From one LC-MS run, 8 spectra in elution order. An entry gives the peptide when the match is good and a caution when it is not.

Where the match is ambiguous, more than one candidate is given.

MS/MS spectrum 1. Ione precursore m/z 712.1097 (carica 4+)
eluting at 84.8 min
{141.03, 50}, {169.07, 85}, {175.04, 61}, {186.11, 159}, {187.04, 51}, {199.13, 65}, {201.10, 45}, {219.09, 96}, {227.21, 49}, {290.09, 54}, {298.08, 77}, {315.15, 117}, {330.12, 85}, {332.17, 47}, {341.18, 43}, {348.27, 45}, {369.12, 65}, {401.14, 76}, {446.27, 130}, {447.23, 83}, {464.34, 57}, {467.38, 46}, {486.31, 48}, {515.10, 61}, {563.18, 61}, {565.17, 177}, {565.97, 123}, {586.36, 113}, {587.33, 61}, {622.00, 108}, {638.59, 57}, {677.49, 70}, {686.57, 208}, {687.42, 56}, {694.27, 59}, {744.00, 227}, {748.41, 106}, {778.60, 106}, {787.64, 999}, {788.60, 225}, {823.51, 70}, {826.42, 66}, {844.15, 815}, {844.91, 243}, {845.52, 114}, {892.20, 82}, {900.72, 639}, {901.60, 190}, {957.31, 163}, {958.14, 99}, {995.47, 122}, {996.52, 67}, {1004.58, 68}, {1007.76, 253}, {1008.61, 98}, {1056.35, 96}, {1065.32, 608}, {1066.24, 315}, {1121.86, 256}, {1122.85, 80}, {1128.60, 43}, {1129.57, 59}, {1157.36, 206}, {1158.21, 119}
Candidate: ANEAM[+15.9949]AIDTLLISDELFRHQDVATR, almost certain, 99%
Observed mass: 2844.410 Da
Order taken from the database: A1-N2, A4-M5, F17-R18, H19-D21, V22-T24
Fragment matches: 169.07 = b2-17, 175.04 = y1, 186.11 = b2, 298.08 = b3-17, 315.15 = b3, 330.12 = y3-17, 369.12 = b4-17, 446.27 = y4, 563.18 = y14^3+, 586.36 = b6-18, 622.00 = y10^2+, 638.59 = y16^3+, 686.57 = y11^2+, 744.00 = y12^2+, 748.41 = y19^3+, 778.60 = y13-18^2+, 787.64 = y13^2+, 826.42 = y7, 844.15 = y14^2+, 900.72 = y15^2+, 957.31 = y16^2+, 1007.76 = y17^2+, 1065.32 = y18^2+, 1121.86 = y19^2+, 1129.57 = y9, 1157.36 = y20^2+

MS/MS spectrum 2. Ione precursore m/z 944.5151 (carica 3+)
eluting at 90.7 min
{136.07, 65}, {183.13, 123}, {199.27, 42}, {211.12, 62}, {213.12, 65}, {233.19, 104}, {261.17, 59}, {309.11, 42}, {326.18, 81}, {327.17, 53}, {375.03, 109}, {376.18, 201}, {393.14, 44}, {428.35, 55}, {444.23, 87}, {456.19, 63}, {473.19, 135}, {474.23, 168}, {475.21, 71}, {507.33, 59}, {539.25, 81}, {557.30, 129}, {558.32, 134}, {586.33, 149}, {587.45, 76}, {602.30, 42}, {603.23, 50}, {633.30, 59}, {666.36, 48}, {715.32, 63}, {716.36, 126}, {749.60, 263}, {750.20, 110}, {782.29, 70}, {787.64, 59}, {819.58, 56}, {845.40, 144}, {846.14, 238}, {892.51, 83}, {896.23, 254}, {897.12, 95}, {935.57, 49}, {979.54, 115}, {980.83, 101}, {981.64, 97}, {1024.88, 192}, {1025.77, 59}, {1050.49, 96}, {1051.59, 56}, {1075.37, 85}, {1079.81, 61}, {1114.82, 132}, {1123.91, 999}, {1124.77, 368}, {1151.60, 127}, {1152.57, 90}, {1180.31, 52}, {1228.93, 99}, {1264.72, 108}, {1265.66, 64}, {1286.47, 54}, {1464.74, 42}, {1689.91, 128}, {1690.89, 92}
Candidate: FLDPLPTSGITPGATVLTASGQTVGKFR, almost certain, 99%
Observed mass: 2830.523 Da
Order taken from the database: F1-L2, G9-I10, P12-A14, T15-V16, G21-V24, G25-R28
Fragment matches: 233.19 = a2, 261.17 = b2, 376.18 = b3, 473.19 = b4, 507.33 = y4, 558.32 = a5 or y17-18^3+, 586.33 = b5, 587.45 = b5 iso1, 633.30 = y12^2+, 666.36 = b6-17, 749.60 = y23^3+, 819.58 = y25^3+, 845.40 = y17^2+, 892.51 = y8, 896.23 = y18^2+, 979.54 = y9, 980.83 = y20^2+, 1024.88 = y21^2+, 1050.49 = y10, 1051.59 = y10 iso1, 1075.37 = y22^2+, 1114.82 = y23-18^2+, 1123.91 = y23^2+, 1151.60 = y11, 1152.57 = y11 iso1, 1180.31 = y24^2+, 1228.93 = y25^2+, 1264.72 = y12, 1265.66 = y12 iso1, 1286.47 = y26^2+, 1464.74 = y14, 1689.91 = y17, 1690.89 = y17 iso1

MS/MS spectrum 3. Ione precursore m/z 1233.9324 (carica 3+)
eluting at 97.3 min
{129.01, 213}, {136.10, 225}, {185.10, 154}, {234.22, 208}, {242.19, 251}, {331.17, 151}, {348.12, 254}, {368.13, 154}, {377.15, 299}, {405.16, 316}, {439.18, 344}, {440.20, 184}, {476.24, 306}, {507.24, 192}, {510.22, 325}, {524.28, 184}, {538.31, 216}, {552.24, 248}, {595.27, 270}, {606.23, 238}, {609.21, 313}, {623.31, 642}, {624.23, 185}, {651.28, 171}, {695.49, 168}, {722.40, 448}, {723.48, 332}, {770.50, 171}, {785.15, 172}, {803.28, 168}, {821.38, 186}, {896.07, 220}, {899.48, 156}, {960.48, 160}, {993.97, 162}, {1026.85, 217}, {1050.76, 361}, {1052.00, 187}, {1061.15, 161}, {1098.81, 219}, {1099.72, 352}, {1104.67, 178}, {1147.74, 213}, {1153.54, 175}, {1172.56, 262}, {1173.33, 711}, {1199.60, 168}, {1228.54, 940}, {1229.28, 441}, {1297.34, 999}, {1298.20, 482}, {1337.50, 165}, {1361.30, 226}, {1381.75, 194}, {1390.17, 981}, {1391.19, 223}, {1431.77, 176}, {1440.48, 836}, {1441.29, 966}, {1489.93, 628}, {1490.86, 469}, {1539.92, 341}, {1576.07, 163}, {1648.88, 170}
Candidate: ALGYFAVVTGKGNSSESIEAIREYEEEFFQNSK, highly likely, 90%
Observed mass: 3698.775 Da
Order taken from the database: A1-L2, A6-V7, T9-G10, G12-E26, S32-K33
Fragment matches: 129.01 = y1-18, 136.10 = Imm-Y, 185.10 = b2, 234.22 = y2, 242.19 = b3, 331.17 = y3-17, 348.12 = y3, 405.16 = b4, 476.24 = y4, 524.28 = a5, 552.24 = b5, 595.27 = a6, 623.31 = y5 or b6, 722.40 = b7, 770.50 = y6, 821.38 = b8, 899.48 = y7, 1026.85 = y27^3+ or b28^3+, 1153.54 = y30^3+, 1172.56 = y31^3+, 1297.34 = y22^2+, 1361.30 = y23^2+, 1440.48 = y25^2+, 1489.93 = y26^2+

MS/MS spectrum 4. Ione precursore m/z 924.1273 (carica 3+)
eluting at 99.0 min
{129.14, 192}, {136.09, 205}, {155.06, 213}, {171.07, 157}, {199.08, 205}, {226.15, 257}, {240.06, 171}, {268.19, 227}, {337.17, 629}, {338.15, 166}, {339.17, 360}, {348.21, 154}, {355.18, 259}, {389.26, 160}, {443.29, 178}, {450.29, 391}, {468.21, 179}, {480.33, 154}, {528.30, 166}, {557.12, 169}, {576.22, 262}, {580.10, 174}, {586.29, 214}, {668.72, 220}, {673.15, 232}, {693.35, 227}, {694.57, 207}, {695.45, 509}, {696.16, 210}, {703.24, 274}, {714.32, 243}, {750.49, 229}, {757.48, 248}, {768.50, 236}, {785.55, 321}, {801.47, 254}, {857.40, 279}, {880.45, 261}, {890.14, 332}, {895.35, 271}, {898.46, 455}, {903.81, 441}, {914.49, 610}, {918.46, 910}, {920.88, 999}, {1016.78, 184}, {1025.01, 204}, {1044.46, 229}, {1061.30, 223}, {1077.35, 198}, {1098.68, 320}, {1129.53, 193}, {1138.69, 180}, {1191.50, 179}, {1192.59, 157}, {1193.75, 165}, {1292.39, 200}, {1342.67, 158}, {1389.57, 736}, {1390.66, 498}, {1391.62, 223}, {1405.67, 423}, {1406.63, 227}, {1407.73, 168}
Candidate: M[+15.9949]SLVEPQIPGISIPTDTSNMDLNGPK, highly likely, 90%
Observed mass: 2769.360 Da
Order taken from the database: M1-L3, V4-E5, G10-I13, D16-T17, S18-D21, L22-K26
Fragment matches: 129.14 = y1-18, 226.15 = y2-18, 337.17 = b6^2+, 348.21 = b3, 528.30 = y5, 576.22 = b5, 673.15 = b6, 695.45 = y13^2+, 801.47 = b7, 880.45 = y17^2+, 898.46 = b17^2+, 914.49 = b8, 918.46 = parent-18^3+, 1191.50 = y11, 1192.59 = y11 iso1, 1292.39 = y12, 1389.57 = y13, 1390.66 = y13 iso1

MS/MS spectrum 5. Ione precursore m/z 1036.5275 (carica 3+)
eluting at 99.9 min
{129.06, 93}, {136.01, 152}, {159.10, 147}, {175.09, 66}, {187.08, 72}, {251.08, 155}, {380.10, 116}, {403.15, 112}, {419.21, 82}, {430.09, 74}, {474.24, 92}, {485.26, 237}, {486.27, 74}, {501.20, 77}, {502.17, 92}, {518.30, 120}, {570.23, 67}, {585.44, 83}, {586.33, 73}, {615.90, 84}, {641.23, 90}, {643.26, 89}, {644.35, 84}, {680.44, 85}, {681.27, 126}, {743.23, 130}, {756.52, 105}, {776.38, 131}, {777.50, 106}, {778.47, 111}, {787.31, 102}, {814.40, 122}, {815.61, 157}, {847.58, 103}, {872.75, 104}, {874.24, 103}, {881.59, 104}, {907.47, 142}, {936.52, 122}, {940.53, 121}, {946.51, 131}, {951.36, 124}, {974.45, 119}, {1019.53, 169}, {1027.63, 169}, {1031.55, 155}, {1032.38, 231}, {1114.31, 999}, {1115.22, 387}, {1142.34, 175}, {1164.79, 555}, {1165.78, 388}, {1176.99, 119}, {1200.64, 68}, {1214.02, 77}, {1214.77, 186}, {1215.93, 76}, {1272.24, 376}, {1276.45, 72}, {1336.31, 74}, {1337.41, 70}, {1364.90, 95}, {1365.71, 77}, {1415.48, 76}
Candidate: DYTGEDVTPQNFLAVLRGDAEAVKGIGSGK, highly likely, 90%
Observed mass: 3106.561 Da
Order taken from the database: D1-Y2, E5-D6, P9-L13, A14-K24, G25-I26, G27-K30
Fragment matches: 129.06 = y1-18, 136.01 = Imm-Y, 175.09 = y4^2+, 187.08 = y2-17, 251.08 = a2, 380.10 = b3, 419.21 = b4-18, 501.20 = y6-17, 518.30 = y6, 681.27 = b6, 743.23 = y22^3+, 814.40 = y17^2+, 1114.31 = y22^2+, 1164.79 = y23^2+, 1214.02 = y24^2+, 1336.31 = y26^2+, 1364.90 = y27^2+, 1415.48 = y28^2+

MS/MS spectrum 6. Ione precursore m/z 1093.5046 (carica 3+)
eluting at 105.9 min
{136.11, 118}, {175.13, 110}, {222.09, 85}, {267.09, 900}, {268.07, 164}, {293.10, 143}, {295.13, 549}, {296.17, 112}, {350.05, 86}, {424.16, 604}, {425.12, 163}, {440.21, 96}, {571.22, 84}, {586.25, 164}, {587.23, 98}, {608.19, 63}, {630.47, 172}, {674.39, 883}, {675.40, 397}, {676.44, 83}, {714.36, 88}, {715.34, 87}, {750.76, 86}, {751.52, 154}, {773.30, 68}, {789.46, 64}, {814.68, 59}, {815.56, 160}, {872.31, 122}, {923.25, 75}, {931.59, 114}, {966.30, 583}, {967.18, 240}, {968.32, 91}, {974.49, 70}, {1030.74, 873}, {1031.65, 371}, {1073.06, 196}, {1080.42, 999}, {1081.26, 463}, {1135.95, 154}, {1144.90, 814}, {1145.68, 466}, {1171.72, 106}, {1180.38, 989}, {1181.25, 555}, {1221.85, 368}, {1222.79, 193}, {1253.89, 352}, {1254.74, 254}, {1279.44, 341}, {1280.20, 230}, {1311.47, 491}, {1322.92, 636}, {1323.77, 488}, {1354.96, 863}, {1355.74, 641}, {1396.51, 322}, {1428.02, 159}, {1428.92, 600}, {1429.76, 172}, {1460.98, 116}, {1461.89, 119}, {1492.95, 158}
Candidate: no confident match
Observed mass: 3277.492 Da

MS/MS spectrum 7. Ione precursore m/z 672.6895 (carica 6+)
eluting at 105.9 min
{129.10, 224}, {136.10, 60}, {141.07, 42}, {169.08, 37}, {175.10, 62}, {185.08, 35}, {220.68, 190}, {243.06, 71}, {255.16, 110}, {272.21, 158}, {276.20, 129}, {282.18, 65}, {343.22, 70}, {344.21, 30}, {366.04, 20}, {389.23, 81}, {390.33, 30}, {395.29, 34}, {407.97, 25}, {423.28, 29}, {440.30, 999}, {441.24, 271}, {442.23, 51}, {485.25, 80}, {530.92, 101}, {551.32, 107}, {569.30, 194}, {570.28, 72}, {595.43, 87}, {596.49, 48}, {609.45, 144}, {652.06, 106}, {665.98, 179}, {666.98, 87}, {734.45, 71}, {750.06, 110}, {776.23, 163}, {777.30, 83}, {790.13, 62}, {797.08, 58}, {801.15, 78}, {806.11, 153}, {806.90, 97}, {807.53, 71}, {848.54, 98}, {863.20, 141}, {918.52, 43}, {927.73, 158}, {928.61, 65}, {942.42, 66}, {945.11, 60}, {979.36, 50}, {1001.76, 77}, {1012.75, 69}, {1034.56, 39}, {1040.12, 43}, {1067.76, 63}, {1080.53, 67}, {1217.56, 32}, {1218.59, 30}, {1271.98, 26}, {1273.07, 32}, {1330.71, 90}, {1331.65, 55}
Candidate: FKIGDQEFDHLPALLEFYKIHYLDTTTLIEPAPR, highly likely, 90%
Observed mass: 4030.093 Da
Order taken from the database: F1-K2, G4-D9, P12-A13, L14-E16, F17-H21, Y22-I29
Fragment matches: 136.10 = Imm-Y, 175.10 = y1, 220.68 = y4^2+, 255.16 = y2-17, 272.21 = y2, 276.20 = b2, 343.22 = y3, 389.23 = b3, 390.33 = b3 iso1, 423.28 = y4-17, 440.30 = y4, 441.24 = y4 iso1, 551.32 = y5-18, 569.30 = y5, 570.28 = y5 iso1, 609.45 = b10^2+, 665.98 = b11^2+, 750.06 = b13^2+, 848.54 = b21^3+, 927.73 = b16^2+, 1080.53 = b9, 1217.56 = b10, 1218.59 = b10 iso1, 1330.71 = b11, 1331.65 = b11 iso1

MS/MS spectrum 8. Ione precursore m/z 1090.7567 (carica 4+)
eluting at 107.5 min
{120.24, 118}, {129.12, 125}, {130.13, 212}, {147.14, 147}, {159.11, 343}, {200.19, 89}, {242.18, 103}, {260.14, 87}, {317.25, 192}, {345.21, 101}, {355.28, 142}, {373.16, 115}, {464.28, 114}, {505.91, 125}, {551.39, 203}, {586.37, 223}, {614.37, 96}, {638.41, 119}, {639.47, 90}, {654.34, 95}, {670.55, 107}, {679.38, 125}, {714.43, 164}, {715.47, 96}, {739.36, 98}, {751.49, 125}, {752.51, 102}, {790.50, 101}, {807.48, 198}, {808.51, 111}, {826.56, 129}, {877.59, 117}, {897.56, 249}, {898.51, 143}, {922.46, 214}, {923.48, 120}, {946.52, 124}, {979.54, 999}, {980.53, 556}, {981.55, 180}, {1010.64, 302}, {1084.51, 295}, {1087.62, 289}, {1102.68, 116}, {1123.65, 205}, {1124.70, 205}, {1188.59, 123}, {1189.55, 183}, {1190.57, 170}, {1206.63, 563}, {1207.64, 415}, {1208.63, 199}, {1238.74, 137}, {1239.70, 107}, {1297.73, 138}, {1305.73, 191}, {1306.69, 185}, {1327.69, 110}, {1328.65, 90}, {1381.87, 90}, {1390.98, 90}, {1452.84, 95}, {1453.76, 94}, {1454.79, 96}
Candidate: TASIKPEVALLDTQDM[+15.9949]ENMSDDDGWEFVNLGDQQSFGIK, about even, 50%; or TASIKPEVALLDTQDMENM[+15.9949]SDDDGWEFVNLGDQQSFGIK, about even, 45%
Too few site-determining ions to place the modification firmly.
Observed mass: 4358.998 Da
Fragment matches under the best match: 120.24 = Imm-F, 129.12 = y1-18, 130.13 = y1-17, 147.14 = y1, 159.11 = Imm-W, 242.18 = b3-18 or y2-18, 260.14 = b3, 317.25 = y3, 345.21 = a4, 355.28 = b4-18, 373.16 = b4, 464.28 = y4, 505.91 = b10^2+, 551.39 = y5, 670.55 = b13^2+, 679.38 = y6, 790.50 = y7-17, 807.48 = y7, 826.56 = b8, 897.56 = b9, 898.51 = b9 iso1, 922.46 = y8, 923.48 = y8 iso1, 979.54 = y9, 980.53 = y9 iso1, 1010.64 = b10, 1123.65 = b11, 1206.63 = y11, 1207.64 = y11 iso1, 1238.74 = b12, 1239.70 = b12 iso1, 1305.73 = y12, 1306.69 = y12 iso1, 1452.84 = y13, 1453.76 = y13 iso1, 1454.79 = b26^2+

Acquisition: The sample is from Homo sapiens. Conditions of this sample: strain: HEK293T; material: cells; extract: GFP-Trap immunoprecipitate, on-bead tryptic digest. Protease: trypsin. Acquisition details: instrument Orbitrap Fusion, fragmentation HCD. Fragment m/z values are accurate only to about 0.5.